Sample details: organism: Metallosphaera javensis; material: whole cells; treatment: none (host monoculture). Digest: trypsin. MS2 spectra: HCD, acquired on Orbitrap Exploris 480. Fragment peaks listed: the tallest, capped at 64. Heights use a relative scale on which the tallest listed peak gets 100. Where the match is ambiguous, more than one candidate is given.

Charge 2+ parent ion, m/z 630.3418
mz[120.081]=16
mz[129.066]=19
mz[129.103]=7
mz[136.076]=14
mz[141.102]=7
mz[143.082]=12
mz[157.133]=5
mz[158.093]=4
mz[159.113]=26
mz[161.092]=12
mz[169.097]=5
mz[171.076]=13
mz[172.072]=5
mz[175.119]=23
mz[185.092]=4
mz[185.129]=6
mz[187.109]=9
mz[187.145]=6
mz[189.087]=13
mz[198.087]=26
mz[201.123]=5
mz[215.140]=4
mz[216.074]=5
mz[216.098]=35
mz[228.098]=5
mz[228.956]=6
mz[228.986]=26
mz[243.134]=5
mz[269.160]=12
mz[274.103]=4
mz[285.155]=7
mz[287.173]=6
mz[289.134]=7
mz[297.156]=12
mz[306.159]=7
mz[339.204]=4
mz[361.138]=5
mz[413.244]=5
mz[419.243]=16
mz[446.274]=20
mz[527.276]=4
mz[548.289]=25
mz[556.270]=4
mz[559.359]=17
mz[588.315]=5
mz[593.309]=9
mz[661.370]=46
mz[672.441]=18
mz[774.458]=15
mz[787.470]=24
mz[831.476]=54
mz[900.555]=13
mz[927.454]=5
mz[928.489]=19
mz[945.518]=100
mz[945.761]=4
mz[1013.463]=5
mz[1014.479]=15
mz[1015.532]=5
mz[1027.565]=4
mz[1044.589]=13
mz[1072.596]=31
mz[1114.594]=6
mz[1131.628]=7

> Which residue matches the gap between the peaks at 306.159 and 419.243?
A difference of 113.084 is observed; it matches leucine or isoleucine (L/I), residue mass 113.084.

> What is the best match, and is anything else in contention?
GASVNGLIEIMR
How sure: high, 99%

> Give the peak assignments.
y8 = 945.518 | y7 = 831.476 | y5 = 661.370 | b3 = 216.098 | internal-SV-CO = 159.113 | b3-H2O = 198.087 | y4 = 548.289 | y1 = 175.119 | y8-NH3 = 928.489 | b2 = 129.066 | y3 = 419.243 | y6 = 774.458 | y9 = 1044.589 | b4-H2O = 297.156 | internal-SV = 187.109 | y2 = 306.159 | y10 = 1131.628 | internal-NGL = 285.155 | y2-NH3 = 289.134 | y10-NH3 = 1114.594 | internal-IE = 243.134 | internal-NG = 172.072 | internal-SV-H2O = 169.097 | y1-NH3 = 158.093 | y9-NH3 = 1027.565 | internal-IE-CO = 215.140

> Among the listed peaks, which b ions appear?
b2 and b3.

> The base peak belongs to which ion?
m/z 945.518 represents y8, namely the last 8 residues (NGLIEIMR), charge 1+.